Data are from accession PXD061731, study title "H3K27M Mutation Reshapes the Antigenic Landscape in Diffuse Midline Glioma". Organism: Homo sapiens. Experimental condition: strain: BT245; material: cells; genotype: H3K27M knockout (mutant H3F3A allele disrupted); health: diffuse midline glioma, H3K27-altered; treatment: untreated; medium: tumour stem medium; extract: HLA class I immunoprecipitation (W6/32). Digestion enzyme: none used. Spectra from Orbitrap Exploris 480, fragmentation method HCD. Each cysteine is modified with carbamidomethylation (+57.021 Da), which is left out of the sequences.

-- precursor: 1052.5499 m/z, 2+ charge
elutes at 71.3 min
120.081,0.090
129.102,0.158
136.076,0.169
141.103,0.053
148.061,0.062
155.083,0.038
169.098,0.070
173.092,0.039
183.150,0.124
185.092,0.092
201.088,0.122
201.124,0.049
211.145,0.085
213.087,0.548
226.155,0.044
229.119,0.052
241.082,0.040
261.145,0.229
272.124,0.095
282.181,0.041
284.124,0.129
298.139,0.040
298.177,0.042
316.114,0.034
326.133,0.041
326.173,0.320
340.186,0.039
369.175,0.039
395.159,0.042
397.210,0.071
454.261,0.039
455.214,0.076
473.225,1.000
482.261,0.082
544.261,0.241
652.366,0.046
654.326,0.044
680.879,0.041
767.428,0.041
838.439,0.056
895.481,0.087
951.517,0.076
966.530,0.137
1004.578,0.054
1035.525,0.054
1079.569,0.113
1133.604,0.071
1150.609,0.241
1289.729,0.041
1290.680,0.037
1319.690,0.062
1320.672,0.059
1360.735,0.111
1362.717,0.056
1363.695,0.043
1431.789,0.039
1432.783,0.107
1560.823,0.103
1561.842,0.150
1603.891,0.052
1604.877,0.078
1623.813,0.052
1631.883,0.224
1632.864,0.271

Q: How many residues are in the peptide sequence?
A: The peptide has 20 residues.

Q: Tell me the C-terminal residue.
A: Glutamate (E).

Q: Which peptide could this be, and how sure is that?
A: AEAPLPSPKLEGELQAPDLE (99%)

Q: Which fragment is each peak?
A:
473.225 y4
326.173 internal PDL
544.261 y5
261.145 y2
1631.883 b16
284.124 internal APD
201.088 b2
1432.783 b14
1560.823 b15
272.124 b3
482.261 b5
455.214 y4-H2O
1133.604 b11
397.210 internal APDL
148.061 y1
1319.690 b13
1004.578 b10
652.366 internal PSPKLE
298.177 internal LPS
282.181 internal APL
298.139 internal EAP
369.175 b4
173.092 a2
316.114 internal EGE